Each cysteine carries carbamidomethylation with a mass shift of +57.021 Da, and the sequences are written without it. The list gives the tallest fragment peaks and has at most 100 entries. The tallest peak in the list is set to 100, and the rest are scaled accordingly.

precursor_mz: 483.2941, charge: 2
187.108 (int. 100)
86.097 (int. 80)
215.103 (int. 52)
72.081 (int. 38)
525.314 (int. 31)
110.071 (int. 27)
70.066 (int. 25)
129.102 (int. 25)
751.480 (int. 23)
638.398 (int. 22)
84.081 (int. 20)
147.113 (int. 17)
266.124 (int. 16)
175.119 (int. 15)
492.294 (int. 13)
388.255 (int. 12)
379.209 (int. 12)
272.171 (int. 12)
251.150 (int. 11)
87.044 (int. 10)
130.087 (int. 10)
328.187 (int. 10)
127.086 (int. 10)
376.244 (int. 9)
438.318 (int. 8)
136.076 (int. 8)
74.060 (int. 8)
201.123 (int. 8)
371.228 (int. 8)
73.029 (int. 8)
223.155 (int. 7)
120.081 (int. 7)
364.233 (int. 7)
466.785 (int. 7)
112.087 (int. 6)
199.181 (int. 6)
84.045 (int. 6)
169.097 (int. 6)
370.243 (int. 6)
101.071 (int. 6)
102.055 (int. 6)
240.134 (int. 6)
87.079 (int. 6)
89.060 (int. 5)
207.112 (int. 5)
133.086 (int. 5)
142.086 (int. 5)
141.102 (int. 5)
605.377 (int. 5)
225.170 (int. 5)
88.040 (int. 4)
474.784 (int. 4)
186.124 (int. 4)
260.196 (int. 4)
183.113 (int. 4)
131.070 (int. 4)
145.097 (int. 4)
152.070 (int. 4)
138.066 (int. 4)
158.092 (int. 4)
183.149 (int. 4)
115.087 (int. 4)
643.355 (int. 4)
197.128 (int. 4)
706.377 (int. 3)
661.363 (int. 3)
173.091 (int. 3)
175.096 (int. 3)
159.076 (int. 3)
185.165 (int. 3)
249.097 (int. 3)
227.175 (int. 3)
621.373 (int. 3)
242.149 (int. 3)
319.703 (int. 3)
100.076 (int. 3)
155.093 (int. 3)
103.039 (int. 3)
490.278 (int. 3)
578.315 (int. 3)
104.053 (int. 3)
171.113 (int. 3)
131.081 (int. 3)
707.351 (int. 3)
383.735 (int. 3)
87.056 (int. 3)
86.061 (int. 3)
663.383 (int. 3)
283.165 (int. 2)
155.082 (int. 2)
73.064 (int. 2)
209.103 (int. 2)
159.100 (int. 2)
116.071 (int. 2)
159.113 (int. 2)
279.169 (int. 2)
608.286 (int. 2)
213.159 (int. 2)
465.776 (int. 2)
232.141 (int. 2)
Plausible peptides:
1. DVLLHQLK | 0.99
Mods: none | Chemical formula: C44H76N12O12 | Precursor error: +3.2 ppm | Cleavages seen: 6 of 7 | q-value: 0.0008 | Species: Pseudoramibacter alactolyticus | Precursor neutral mass: 964.574 Da
Matched peaks: 147.11 y1, 260.20 y2, 388.26 y3, 525.31 y4, 638.40 y5, 319.70 y5^2, 751.48 y6, 376.24 y6^2, 215.10 b2, 328.19 b3, 129.10 y1-18, 130.09 y1-17, 370.24 y3-18, 371.23 y3-17, 621.37 y5-17, 88.04 a1, 187.11 a2, 474.78 p-17^2, 185.17 int VL-28, 199.18 int LL-28, 213.16 int VL, 223.16 int LH-28, 227.18 int LL, 242.15 int QL, 251.15 int LH, 266.12 int HQ, 364.23 int LLH, 379.21 int LHQ, 492.29 int LLHQ, 72.08 imm V, 84.05 imm Q-17, 84.08 imm K-17, 86.10 imm L/I, 101.07 imm Q, 110.07 imm H

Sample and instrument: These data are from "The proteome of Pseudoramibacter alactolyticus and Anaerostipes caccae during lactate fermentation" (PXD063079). The study covers Anaerostipes caccae and Pseudoramibacter alactolyticus. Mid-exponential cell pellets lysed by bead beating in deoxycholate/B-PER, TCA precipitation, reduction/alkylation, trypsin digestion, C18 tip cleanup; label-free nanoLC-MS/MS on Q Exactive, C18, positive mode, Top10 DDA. The sample: material: cells; time: mid-exponential phase. The proteins underwent trypsin digestion. Acquired on Q Exactive with HCD.